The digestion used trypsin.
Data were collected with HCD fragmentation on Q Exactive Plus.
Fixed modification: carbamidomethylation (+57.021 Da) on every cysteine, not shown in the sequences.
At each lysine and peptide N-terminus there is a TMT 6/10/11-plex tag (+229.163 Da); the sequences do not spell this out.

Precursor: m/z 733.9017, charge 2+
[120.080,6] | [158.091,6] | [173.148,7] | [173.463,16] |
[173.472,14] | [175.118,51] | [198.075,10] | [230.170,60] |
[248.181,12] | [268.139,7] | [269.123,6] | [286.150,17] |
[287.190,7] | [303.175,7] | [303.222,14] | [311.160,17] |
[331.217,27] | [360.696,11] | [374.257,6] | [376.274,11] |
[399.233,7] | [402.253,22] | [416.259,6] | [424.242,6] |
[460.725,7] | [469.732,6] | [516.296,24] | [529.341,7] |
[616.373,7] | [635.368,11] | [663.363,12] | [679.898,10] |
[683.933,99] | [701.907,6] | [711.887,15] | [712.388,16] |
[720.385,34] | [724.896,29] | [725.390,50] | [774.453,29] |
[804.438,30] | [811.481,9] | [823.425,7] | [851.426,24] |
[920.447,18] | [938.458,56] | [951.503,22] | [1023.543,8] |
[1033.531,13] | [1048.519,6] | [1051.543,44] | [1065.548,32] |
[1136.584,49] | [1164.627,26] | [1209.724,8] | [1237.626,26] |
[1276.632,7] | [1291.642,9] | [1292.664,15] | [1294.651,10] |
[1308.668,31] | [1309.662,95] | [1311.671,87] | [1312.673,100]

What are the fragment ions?
120.080: F immonium
158.091: y1-NH3
175.118: y1
230.170: tag ion
286.150: y2-NH3
303.175: y2
303.222: a1
331.217: b1
374.257: a2
399.233: y3-NH3
402.253: b2
416.259: y3
516.296: b3
529.341: y4
616.373: y5
635.368: a4
663.363: b4
720.385: b5
724.896: parent-H2O(2+)
725.390: parent-NH3(2+)
804.438: y7
823.425: a6
851.426: b6
920.447: b7-H2O
938.458: b7
951.503: y8
1023.543: a8
1033.531: b8-H2O
1048.519: y9-NH3
1051.543: b8
1065.548: y9
1136.584: y10
1164.627: b9

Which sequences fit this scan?
TANFGMSLLQR - firm

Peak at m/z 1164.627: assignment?
What appears at m/z 1164.627 is b9, namely the first 9 residues (TANFGMSLL), charge 1+.

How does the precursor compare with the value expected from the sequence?
Calculated m/z: 733.9030; error: -1.8 ppm.

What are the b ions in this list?
b1, b2, b3, b4, b5, b6, b7, b8 and b9.

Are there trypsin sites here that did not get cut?
The peptide contains none.